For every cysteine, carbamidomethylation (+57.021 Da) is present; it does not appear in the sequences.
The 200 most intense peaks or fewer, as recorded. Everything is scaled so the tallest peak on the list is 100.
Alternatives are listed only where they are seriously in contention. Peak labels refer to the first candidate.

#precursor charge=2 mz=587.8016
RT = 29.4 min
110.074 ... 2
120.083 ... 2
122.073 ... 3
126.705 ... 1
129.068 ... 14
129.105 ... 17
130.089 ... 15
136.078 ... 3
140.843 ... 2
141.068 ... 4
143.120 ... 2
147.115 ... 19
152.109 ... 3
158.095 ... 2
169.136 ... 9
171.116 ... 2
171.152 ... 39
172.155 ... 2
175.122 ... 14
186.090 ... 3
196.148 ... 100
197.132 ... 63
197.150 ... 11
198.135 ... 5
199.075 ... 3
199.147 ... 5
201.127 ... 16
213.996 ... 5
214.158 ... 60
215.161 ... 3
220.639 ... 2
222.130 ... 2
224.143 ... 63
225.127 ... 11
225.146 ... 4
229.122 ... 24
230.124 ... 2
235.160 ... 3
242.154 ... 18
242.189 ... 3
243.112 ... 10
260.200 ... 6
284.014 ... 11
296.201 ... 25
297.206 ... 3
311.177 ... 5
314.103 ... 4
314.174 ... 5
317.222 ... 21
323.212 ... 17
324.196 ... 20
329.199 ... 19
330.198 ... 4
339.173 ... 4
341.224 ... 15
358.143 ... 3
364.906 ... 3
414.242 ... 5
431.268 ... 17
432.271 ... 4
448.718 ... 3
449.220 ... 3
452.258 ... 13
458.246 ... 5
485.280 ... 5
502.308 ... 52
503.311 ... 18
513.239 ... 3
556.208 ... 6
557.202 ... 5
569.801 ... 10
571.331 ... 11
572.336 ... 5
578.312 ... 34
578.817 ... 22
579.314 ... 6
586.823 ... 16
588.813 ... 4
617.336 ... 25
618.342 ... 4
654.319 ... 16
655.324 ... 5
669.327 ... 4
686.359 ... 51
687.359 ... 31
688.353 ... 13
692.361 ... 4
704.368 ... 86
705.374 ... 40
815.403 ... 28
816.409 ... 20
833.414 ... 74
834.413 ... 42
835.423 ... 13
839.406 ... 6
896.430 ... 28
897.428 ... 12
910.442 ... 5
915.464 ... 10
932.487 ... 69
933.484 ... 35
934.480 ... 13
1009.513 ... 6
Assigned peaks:
147.12	y1+ +K
260.20	y2+ +L
317.22	y3+ +G
431.27	y4+ +N
502.31	y5+ +A
617.34	y6+ +D
704.37	y7+ +S
833.41	y8+ +E
932.49	y9+ +V
242.15	b2+ +QL
341.22	b3+ +V
129.11	y1-H2O+
130.09	y1-NH3+
242.19	y2-H2O+
414.24	y4-NH3+
485.28	y5-NH3+
686.36	y7-H2O+
815.40	y8-H2O+
915.46	y9-NH3+
224.14	b2-H2O+
225.13	b2-NH3+
323.21	b3-H2O+
324.20	b3-NH3+
452.26	b4-H2O+
654.32	b6-H2O+
839.41	b8-H2O+
896.43	b9-H2O+
1009.51	b10-H2O+
214.16	a2+
578.31	parent-H2O++
143.12	internal-GL-CO
158.10	internal-AN-CO
171.12	internal-GL
186.09	internal-AN
201.13	internal-VE-CO
229.12	internal-VE
243.11	internal-ANG
358.14	internal-DANG
215.16	a2+ iso1
225.15	b2-H2O+ iso1
230.12	internal-VE iso1
432.27	y4+ iso1
503.31	y5+ iso1
578.82	parent-H2O++ iso1
579.31	parent-H2O++ iso2
618.34	y6+ iso1
655.32	b6-H2O+ iso1
687.36	y7-H2O+ iso1
705.37	y7+ iso1
816.41	y8-H2O+ iso1
834.41	y8+ iso1
835.42	y8+ iso2
897.43	b9-H2O+ iso1
933.48	y9+ iso1
934.48	y9+ iso2
Possible peptides:
- QLVESDANGLK as its M+1 isotope, probability 90%
Intensity explained: 71% | Backbone bonds with an ion: 9 of 10 | Protein: Keratin, type I cytoskeletal 39 (KRT39, Q6A163) | Location: 193-203 | Organism: Homo sapiens | Neutral mass: 1173.589 Da (M+1 peak) | Order taken from the database: Q1-L2

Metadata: The analysed material came from Homo sapiens. The proteins were cleaved with trypsin. How were the ions fragmented? By HCD.